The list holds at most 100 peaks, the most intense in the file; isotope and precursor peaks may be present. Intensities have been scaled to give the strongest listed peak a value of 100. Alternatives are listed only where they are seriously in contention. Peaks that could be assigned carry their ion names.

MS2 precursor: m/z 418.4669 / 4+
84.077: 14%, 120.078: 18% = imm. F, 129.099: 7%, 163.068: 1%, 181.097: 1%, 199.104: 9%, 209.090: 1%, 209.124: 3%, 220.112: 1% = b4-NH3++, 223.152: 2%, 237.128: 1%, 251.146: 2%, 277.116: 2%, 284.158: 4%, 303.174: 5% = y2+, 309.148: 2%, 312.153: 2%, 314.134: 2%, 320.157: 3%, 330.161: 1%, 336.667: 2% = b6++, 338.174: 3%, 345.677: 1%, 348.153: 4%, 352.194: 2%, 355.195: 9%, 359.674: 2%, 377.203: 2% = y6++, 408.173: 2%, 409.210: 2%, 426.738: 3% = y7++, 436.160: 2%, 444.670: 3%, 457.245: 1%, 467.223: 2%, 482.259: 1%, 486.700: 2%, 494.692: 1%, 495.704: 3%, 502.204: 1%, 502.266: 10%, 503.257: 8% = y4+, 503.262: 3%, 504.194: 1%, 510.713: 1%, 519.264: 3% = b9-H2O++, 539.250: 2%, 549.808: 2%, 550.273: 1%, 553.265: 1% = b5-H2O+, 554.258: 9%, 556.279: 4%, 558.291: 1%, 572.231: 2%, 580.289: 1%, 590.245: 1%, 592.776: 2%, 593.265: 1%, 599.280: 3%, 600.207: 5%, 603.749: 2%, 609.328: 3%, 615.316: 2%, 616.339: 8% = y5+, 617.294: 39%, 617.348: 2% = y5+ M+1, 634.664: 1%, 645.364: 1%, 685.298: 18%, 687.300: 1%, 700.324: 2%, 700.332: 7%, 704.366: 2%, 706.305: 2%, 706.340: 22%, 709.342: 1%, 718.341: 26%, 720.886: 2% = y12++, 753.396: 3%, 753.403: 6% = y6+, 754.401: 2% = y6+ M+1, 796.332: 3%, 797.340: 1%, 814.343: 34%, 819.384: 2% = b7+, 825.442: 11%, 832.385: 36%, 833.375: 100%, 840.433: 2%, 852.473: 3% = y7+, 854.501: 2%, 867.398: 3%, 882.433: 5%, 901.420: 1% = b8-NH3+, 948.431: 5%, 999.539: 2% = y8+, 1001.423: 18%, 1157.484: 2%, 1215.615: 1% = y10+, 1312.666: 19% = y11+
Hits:
1. ETKPDTFVHLAEQR (firm, 99%)
PTMs: none | Elemental formula: C73H115N21O24 | Calculated monoisotopic mass: 1669.8424 Da | Error: -2.3 ppm | Intensity explained: 16% | Cleavages seen: 9 of 13 | Protein match: Nucleoside-diphosphate-sugar epimerase (CPM_0417, A0A1N5T3K4) | Protein positions: 87-100 | Organism: Cuniculiplasma divulgatum | Neutral mass: 1669.838 Da | Order not shown by the fragments: E1-T2, D5-T6, A11-E12, Q13-R14

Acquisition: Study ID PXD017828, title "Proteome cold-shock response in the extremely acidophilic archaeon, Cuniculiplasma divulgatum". The sample was sourced from Cuniculiplasma divulgatum. The sample: strain: S5 (JCM 30642T); material: cells; medium: modified DSMZ medium 88. The digestion used trypsin.